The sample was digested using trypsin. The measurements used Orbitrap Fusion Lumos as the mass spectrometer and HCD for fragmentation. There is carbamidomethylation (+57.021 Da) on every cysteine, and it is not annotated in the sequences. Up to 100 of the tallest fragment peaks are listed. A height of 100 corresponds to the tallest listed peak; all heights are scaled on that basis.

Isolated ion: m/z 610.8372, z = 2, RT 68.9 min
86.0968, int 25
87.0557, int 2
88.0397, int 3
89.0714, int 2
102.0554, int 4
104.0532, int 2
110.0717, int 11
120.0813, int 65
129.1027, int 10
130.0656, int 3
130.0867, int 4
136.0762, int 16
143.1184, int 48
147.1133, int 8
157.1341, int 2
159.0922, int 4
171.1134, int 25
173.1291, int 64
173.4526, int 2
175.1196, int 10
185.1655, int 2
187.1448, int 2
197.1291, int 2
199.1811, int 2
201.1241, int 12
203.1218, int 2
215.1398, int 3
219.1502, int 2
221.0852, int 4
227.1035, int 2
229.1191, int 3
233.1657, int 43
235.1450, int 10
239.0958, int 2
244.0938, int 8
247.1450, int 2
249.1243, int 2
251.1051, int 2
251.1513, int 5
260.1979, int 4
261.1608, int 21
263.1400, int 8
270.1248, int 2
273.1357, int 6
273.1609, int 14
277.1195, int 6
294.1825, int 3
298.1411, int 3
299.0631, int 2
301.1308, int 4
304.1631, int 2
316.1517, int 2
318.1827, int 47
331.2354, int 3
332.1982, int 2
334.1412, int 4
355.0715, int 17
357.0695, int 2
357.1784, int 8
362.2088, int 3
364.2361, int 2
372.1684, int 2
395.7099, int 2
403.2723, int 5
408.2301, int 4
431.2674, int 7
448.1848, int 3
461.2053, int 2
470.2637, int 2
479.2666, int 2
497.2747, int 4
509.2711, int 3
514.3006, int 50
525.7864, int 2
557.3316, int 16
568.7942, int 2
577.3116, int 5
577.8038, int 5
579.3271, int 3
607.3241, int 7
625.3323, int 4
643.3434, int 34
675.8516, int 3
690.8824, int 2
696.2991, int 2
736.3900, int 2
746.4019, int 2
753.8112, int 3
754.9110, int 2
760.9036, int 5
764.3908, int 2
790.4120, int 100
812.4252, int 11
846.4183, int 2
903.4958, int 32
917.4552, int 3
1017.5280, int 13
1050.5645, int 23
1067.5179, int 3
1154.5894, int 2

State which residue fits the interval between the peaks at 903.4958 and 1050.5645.
The two peaks differ by 147.0687; this matches phenylalanine (F), residue mass 147.0684.

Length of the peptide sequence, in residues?
Length: 10 residues.

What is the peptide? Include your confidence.
1. AVFLFEPLER: 99%

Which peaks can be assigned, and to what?
790.4120 = y6 | 120.0813 = F immonium | 514.3006 = y4 | 143.1184 = a2 | 318.1827 = b3 | 233.1657 = int. FL-CO | 643.3434 = y5 | 903.4958 = y7 | 171.1134 = b2 | 86.0968 = L/I immonium | 1050.5645 = y8 | 261.1608 = int. FL | 175.1196 = y1 | 431.2674 = b4 | 277.1195 = int. FE | 403.2723 = a4 | 497.2747 = y4-NH3 | 408.2301 = int. FLF | 625.3323 = y5-H2O | 102.0554 = E immonium | 249.1243 = int. FE-CO | 247.1450 = int. VF | 395.7099 = y6 2+ | 219.1502 = int. VF-CO | 227.1035 = int. EP | 525.7864 = y8 2+ | 304.1631 = y2

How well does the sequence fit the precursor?
Theory gives m/z 610.8373; the error is then -0.2 ppm.